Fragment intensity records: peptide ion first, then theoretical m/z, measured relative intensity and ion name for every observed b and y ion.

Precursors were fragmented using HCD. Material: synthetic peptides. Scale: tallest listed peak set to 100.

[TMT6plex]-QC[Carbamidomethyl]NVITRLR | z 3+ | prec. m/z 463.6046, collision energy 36
#1 175.119  73 [y1]
#2 222.656  3 [y3(2+)]
#3 273.180  6 [y4(2+)]
#4 288.203  17 [y2]
#5 329.722  7 [y5(2+)]
#6 358.229  48 [b1]
#7 379.256  7 [y6(2+)]
#8 436.277  5 [y7(2+)]
#9 444.304  3 [y3]
#10 516.293  22 [y8(2+)]
#11 518.259  43 [b2]
#12 545.352  23 [y4]
#13 551.305  26 [b7(2+)]
#14 607.847  14 [b8(2+)]
#15 632.302  100 [b3]
#16 658.436  20 [y5]
#17 731.371  37 [b4]
#18 757.504  3 [y6]
#19 844.455  6 [b5]
#20 871.547  2 [y7]
#21 945.503  4 [b6]
#22 1031.578  6 [y8]

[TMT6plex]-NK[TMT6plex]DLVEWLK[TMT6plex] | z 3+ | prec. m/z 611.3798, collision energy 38
#1 344.213  4 [b1]
#2 351.239  3 [b2(2+)]
#3 376.276  30 [y1]
#4 408.753  100 [b3(2+)]
#5 465.295  26 [b4(2+)]
#6 489.360  16 [y2]
#7 514.829  17 [b5(2+)]
#8 579.350  24 [b6(2+)]
#9 672.390  6 [b7(2+)]
#10 675.439  10 [y3]
#11 728.932  3 [b8(2+)]
#12 744.963  1 [y8(2+)]
#13 804.482  8 [y4]
#14 816.498  3 [b3]
#15 903.550  3 [y5]
#16 929.582  2 [b4]
#17 1016.634  3 [y6]
#18 1028.651  1 [b5]
#19 1157.693  2 [b6]

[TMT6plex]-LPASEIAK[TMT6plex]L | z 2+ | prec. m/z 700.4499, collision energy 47
#1 343.254  100 [b1]
#2 440.307  7 [b2]
#3 489.360  30 [y2]
#4 511.344  7 [b3]
#5 560.397  36 [y3]
#6 598.376  8 [b4]
#7 673.481  10 [y4]
#8 727.419  17 [b5]
#9 802.524  4 [y5]
#10 840.503  5 [b6]
#11 889.556  6 [y6]
#12 911.540  3 [b7]
#13 960.593  4 [y7]
#14 1057.646  10 [y8]

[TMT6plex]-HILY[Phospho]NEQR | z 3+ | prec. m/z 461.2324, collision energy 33
#1 175.119  25 [y1]
#2 184.118  8 [b1(2+)]
#3 240.660  10 [b2(2+)]
#4 297.202  7 [b3(2+)]
#5 303.178  23 [y2]
#6 367.229  100 [b1]
#7 418.717  16 [b4(2+)]
#8 432.220  11 [y3]
#9 451.692  6 [y6(2+)]
#10 475.739  7 [b5(2+)]
#11 480.313  65 [b2]
#12 540.260  3 [b6(2+)]
#13 546.263  28 [y4]
#14 593.397  18 [b3]
#15 789.293  46 [y5]
#16 902.377  15 [y6]

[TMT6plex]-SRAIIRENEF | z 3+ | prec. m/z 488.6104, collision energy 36
#1 166.086  100 [y1]
#2 237.155  85 [b2(2+)]
#3 272.674  12 [b3(2+)]
#4 317.202  15 [b1]
#5 329.216  30 [b4(2+)]
#6 385.758  58 [b5(2+)]
#7 463.809  9 [b6(2+)]
#8 528.330  58 [b7(2+)]
#9 574.315  6 [y9(2+)]
#10 585.351  15 [b8(2+)]
#11 649.873  6 [b9(2+)]
#12 657.424  6 [b4]
#13 694.315  18 [y5]
#14 770.509  9 [b5]
#15 807.400  39 [y6]
#16 920.484  24 [y7]
#17 991.521  36 [y8]